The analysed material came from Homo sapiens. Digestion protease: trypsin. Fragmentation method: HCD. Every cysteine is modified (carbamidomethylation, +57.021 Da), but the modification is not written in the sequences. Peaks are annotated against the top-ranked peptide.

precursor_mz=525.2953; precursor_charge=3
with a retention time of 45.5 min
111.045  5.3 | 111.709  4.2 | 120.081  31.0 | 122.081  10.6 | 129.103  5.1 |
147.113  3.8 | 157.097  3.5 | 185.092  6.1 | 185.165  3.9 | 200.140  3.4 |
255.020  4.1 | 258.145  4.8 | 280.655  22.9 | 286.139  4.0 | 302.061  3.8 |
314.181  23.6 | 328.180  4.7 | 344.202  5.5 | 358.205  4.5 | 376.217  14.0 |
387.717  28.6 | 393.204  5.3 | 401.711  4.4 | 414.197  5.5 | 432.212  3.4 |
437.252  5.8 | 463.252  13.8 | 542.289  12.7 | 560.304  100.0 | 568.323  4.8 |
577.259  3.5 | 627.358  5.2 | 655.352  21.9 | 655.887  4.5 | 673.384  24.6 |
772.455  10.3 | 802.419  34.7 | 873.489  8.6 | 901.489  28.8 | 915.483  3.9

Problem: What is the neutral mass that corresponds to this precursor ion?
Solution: 1572.864 Da, calculated as (m/z − 1.00728) × 3.

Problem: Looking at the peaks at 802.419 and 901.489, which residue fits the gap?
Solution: Gap: 99.070 | Match: valine (V) | Residue mass: 99.068

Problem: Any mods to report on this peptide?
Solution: The answer is no.

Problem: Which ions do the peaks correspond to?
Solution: 147.113 -> y1 +K, 376.217 -> y3 +TQ, 463.252 -> y4 +S, 560.304 -> y5 +P, 280.655 -> y5++, 673.384 -> y6 +L, 772.455 -> y7 +V, 185.092 -> b2 +SP, 655.352 -> b6, 328.180 -> b6++, 802.419 -> b7 +F, 401.711 -> b7++, 901.489 -> b8 +V, 129.103 -> y1-H2O, 258.145 -> y2-NH3, 358.205 -> y3-H2O, 542.289 -> y5-H2O, 393.204 -> b7-NH3++, 157.097 -> a2, 627.358 -> a6, 873.489 -> a8, 286.139 -> internal-PST, 414.197 -> internal-PSTQ, 568.323 -> internal-PSRNL, 120.081 -> imm(F)

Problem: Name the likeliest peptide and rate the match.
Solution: {"SPSRNLFVLPSTQK": "99%"}

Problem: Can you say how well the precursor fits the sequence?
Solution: The calculated m/z is 525.2947, so the error is +1.1 ppm.

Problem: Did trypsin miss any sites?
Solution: 1 altogether: after R4.

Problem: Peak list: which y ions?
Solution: y1, y3, y4, y5, y6 and y7.

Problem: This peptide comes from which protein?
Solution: Lymphocyte transmembrane adapter 1 (LAX1, Q8IWV1), residues 211 to 224.